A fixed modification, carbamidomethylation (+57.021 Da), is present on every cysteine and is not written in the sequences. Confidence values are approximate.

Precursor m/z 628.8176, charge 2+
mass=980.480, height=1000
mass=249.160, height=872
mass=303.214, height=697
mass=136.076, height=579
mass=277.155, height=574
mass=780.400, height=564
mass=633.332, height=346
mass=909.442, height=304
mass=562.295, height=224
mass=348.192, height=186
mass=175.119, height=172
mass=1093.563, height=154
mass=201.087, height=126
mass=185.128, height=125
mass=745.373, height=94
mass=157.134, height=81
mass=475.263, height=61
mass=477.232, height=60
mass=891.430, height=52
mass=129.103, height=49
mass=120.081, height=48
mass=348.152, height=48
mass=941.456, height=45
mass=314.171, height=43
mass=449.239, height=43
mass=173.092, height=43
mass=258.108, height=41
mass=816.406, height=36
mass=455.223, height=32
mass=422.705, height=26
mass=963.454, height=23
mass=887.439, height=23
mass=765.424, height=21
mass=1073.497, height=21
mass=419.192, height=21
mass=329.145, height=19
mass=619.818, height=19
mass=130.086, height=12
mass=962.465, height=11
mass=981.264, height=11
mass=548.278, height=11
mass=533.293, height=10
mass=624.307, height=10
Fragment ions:
175.12	y1 +R
303.21	y2 +K
475.26	y4 +GD
562.30	y5 +S
633.33	y6 +A
780.40	y7 +F
909.44	y8 +E
455.22	y8^2+
980.48	y9 +A
1093.56	y10 +L
277.16	b2 +YL
348.19	b3 +A
477.23	b4 +E
624.31	b5 +F
891.43	y8-H2O
962.47	y9-H2O
963.45	y9-NH3
249.16	a2
449.24	a4
619.82	precursor-H2O^2+
157.13	internal LA-CO
173.09	internal AE-CO
185.13	internal LA
201.09	internal AE
314.17	internal LAE
348.15	internal AEF
419.19	internal AEFA
120.08	immonium F
136.08	immonium Y
Interpretation: YLAEFASGDKR
Confidence: very high, 99%
Molecular formula: C56H85N15O18; Mass error: +0.8 ppm; Cleavages seen: 9 of 10; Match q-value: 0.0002; Observed mass: 1255.621 Da

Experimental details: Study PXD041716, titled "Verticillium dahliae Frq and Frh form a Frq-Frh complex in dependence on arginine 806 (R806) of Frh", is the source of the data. The sample originates from Verticillium dahliae JR2. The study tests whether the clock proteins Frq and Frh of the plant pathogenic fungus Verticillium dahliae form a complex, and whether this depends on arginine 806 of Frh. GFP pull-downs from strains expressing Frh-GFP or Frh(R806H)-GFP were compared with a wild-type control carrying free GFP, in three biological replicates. Sample conditions: strain: JR2; material: mycelium; medium: simulated xylem medium; time: 2 days; extract: GFP pull-down eluate. The peptides come from proteins digested with trypsin. Measured on Q Exactive HF. Peaks come from MaxQuant's processed lists, in which most multiply charged fragments are given as 1+.